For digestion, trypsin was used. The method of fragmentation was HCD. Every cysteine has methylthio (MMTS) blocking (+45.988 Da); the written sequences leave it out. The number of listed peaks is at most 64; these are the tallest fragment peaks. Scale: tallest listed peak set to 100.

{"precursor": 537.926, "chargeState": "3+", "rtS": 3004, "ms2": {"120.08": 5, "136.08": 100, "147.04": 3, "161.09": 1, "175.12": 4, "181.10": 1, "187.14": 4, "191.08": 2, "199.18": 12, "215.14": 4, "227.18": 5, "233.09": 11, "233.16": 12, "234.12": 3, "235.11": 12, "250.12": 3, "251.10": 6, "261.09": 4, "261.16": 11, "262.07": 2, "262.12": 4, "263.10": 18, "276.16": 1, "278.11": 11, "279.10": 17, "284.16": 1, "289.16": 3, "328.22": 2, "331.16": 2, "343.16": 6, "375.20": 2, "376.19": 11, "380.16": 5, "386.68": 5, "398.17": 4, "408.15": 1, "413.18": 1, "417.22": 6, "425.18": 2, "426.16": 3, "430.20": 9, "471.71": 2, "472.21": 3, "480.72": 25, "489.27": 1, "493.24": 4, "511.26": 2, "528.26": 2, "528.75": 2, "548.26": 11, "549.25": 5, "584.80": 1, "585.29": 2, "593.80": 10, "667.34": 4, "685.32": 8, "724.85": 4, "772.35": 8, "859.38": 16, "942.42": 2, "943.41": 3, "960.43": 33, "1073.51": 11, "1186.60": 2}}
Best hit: YN(deam)FLITSSHMQNR
Assignment confidence: 0.99
Modified residues: deamidation on N2 | Calculated mass: 1610.7511 Da | Cleavages seen: 12 of 12 | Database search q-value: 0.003 | Residues whose order the peaks leave open: none
Interpreted peaks: imm. F at 120.08, imm. Y at 136.08, y1 at 175.12, int. IT-CO at 187.14, int. LI-CO at 199.18, int. IT at 215.14, int. LI at 227.18, int. FL-CO at 233.16, int. N(deam)F-CO at 235.11, a2 at 251.10, b2-H2O at 261.09, int. FL at 261.16, b2-NH3 at 262.07, int. N(deam)F at 263.10, b2 at 279.10, y2 at 289.16, int. LIT at 328.22, y5^2 at 343.16, int. N(deam)FL at 376.19, y6^2 at 386.68, a3 at 398.17, b3-H2O at 408.15, int. TSSH at 413.18, y3 at 417.22, b3 at 426.16, y7^2 at 430.20, y8-H2O^2 at 471.71, y8-NH3^2 at 472.21, y8^2 at 480.72, int. N(deam)FLI at 489.27, y9-H2O^2 at 528.26, y9-NH3^2 at 528.75, y4 at 548.26, y10-H2O^2 at 584.80, y10-NH3^2 at 585.29, y10^2 at 593.80, y11^2 at 667.34, y5 at 685.32, y12^2 at 724.85, y6 at 772.35, y7 at 859.38, y8-H2O at 942.42, y8-NH3 at 943.41, y8 at 960.43, y9 at 1073.51, y10 at 1186.60